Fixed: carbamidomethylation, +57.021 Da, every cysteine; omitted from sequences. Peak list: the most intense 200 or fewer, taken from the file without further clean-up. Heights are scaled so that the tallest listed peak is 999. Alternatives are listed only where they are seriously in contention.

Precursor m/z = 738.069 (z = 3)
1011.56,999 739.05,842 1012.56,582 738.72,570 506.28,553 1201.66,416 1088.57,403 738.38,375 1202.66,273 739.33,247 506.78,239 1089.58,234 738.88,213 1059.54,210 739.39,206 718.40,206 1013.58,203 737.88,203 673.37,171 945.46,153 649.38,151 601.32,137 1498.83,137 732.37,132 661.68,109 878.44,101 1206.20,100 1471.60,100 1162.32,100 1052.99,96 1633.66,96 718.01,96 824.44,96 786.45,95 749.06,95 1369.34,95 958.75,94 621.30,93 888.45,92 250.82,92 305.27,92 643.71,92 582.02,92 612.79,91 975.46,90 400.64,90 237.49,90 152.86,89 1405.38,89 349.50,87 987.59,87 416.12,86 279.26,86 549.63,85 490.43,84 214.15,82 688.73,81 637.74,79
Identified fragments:
mz,ion
673.37,y(5)
786.45,y(6) +L
1011.56,y(8) +PQ
506.28,y(8)^2
718.40,b(7)
975.46,b(9) +PC
1088.57,b(10) +I
1201.66,b(11) +L
601.32,b(11)^2
506.78,y(8)^2 M+1
1012.56,y(8) M+1
1089.58,b(10) M+1
1202.66,b(11) M+1
Assignment: KLGANYAPCILPQLQAAK[Succinyl]R, 90%
Backbone bonds with an ion: 6 of 18; From protein: Branched-chain-amino-acid aminotransferase, mitochondrial (BAT1, P38891); Location: 219-237

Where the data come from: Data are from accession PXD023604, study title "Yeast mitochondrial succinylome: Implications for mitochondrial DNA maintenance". The biological material was derived from Saccharomyces cerevisiae. Sample details: material: mitochondria (mitoplasts); genotype: wild type; extract: anti-succinyllysine enrichment. Digestion protease: trypsin. Fragmentation: HCD; instrument: LTQ Orbitrap Elite.